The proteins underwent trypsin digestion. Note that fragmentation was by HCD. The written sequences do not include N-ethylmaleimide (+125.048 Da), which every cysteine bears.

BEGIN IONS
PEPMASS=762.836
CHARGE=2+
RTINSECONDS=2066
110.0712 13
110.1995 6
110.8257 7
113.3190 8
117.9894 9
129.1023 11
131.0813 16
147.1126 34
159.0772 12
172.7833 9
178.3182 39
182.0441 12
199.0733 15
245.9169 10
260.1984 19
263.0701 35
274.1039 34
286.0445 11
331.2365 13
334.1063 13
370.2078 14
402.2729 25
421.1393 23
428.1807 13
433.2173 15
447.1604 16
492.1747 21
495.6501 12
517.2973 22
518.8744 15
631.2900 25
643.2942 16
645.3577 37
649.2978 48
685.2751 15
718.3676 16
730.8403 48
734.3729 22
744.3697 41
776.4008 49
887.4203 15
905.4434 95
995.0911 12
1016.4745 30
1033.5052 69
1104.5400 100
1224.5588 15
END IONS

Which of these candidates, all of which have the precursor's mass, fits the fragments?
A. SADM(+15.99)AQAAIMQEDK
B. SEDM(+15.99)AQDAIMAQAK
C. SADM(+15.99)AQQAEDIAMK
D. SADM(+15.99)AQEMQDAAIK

Answer: D

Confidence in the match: confident, 99%
Peaks accounted for: y1 147.1126, y2 260.1984, y3 331.2365, y4 402.2729, y5 517.2973, y6 645.3577, y7 776.4008, y8 905.4434, y9 1033.5052, y10 1104.5400, b2 159.0772, b3 274.1039, b4 421.1393, b5 492.1747, y1-H2O 129.1023, y8-H2O 887.4203, y9-NH3 1016.4745, b5-CH4SO 428.1807, a2 131.0813, prec-CH4SO++ 730.8403, int(DM(+15.99)) 263.0701, int(ADM(+15.99)) 334.1063